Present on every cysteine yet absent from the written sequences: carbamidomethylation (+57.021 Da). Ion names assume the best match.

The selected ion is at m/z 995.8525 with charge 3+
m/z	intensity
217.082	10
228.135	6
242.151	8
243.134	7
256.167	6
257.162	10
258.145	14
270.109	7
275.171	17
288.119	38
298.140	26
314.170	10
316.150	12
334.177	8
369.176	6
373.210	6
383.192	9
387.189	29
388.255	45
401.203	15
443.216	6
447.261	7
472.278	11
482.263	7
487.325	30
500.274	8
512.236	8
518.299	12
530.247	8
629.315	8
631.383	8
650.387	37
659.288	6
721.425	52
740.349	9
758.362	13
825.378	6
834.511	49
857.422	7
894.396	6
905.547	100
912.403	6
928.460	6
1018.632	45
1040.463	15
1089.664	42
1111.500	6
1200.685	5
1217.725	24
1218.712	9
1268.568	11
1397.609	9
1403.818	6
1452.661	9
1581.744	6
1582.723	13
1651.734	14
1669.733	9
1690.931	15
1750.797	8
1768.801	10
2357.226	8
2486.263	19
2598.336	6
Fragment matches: 217.082 is internal SE, 228.135 is internal VQ, 242.151 is internal LQ, 243.134 is internal LE, 256.167 is internal AIA, 257.162 is y2-H2O, 258.145 is y2-NH3, 270.109 is internal SEA-H2O, 275.171 is y2, 288.119 is internal SEA, 298.140 is b3-H2O, 314.170 is internal EAL, 316.150 is b3, 334.177 is internal AYV, 369.176 is b4-H2O, 387.189 is b4, 388.255 is y3, 401.203 is internal SEAL, 443.216 is internal EALE, 447.261 is internal LAYV, 472.278 is a5, 482.263 is b5-H2O, 487.325 is y4, 500.274 is b5, 629.315 is b6, 650.387 is y5, 721.425 is y6, 740.349 is b7-H2O, 758.362 is b7, 834.511 is y7, 857.422 is b8, 905.547 is y8, 928.460 is b9, 1018.632 is y9, 1089.664 is y10, 1200.685 is y11-NH3, 1217.725 is y11, 1403.818 is y13, 1582.723 is b15, 1651.734 is b16-H2O, 1669.733 is b16, 1690.931 is y16, 1750.797 is b17-H2O, 1768.801 is b17, 2357.226 is y22, 2486.263 is y23
Proposed sequence: VSEALEEVATEHGTESVQAIALAYVLQK [almost certain, 99%]
Modifications: none
Explained intensity: 85%
Cleavages seen: 20 of 27
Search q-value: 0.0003
From protein: Aldo-keto reductase ausK (BJF96_g7746, A0A2J8ES32)
Protein positions: 274-301
Organism: Verticillium dahliae
Neutral mass: 2984.536 Da
Residues whose order the peaks leave open: V1-E3, T10-H12, G13-E15, Q27-K28

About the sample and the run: Species of origin: Verticillium dahliae JR2. Sample details: strain: JR2; material: mycelium; medium: potato dextrose medium; time: 72 h growth; extract: GFP-Trap affinity pull-down. Enzymatic digestion was performed using trypsin. Mass spectrometer used: Q Exactive HF. The software merged each recognised isotope cluster into one peak at charge 1.